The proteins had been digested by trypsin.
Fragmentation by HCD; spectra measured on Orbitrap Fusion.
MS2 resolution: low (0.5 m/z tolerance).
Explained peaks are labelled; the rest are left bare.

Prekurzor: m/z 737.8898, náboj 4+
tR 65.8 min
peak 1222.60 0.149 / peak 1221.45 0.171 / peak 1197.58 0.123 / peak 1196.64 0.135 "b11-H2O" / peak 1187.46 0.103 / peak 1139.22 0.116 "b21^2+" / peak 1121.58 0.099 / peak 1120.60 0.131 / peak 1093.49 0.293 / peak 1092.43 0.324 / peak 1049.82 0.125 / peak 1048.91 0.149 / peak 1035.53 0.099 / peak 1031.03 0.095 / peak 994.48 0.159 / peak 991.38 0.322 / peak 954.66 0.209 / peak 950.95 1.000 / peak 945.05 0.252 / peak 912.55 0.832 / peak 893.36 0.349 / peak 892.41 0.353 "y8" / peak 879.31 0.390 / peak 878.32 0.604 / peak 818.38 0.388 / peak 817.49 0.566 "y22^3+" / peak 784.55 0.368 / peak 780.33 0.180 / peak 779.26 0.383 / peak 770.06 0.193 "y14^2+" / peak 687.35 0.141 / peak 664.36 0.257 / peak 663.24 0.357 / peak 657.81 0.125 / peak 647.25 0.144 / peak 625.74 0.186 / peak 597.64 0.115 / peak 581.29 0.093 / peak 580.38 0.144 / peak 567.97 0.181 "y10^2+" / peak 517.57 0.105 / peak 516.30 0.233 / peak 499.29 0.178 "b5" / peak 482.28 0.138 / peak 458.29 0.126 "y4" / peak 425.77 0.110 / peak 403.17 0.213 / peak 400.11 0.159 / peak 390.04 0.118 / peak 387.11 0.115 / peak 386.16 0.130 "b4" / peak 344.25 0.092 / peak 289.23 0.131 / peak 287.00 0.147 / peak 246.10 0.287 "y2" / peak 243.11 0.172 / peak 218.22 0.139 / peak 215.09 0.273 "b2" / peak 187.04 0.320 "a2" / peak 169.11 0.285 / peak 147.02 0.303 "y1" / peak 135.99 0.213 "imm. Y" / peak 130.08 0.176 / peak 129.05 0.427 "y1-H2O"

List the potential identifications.
VDGNLVVRPYTPVSSDDNKGYVDLVVK
Confidence: near certain, 99%

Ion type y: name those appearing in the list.
y1, y2, y4, y8, y10, y14 and y22.

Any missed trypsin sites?
Uncut after K19; total 1.